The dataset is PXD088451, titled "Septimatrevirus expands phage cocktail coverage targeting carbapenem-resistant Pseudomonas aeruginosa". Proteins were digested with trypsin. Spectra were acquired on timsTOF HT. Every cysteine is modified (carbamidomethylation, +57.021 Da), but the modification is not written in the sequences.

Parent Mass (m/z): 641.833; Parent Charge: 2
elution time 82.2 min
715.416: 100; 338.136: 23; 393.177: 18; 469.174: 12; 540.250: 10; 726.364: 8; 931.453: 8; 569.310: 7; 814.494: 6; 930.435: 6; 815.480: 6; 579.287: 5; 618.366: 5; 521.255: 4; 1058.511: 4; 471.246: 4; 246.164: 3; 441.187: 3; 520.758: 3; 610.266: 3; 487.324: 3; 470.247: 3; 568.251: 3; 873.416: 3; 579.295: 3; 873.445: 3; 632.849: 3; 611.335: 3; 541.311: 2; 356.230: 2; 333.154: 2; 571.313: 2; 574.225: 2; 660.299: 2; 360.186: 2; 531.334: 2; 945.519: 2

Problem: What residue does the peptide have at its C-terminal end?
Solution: K = lysine.

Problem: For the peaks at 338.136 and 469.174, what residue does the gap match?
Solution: Gap of 131.038 observed, consistent with residue mass 131.040 for methionine (M).

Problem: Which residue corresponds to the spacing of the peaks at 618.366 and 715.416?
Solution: The separation is 97.050, consistent with proline (P) at residue mass 97.053.

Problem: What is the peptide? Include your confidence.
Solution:
1. [-17.0265]-QPEMVPMLQVK (confident, 99%)

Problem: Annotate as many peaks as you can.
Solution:
338.136 → b3
356.230 → y3-H2O
469.174 → b4
470.247 → int. PMLQ
487.324 → y4
540.250 → a5
568.251 → b5
569.310 → int. PMLQV
618.366 → y5
715.416 → y6
814.494 → y7
945.519 → y8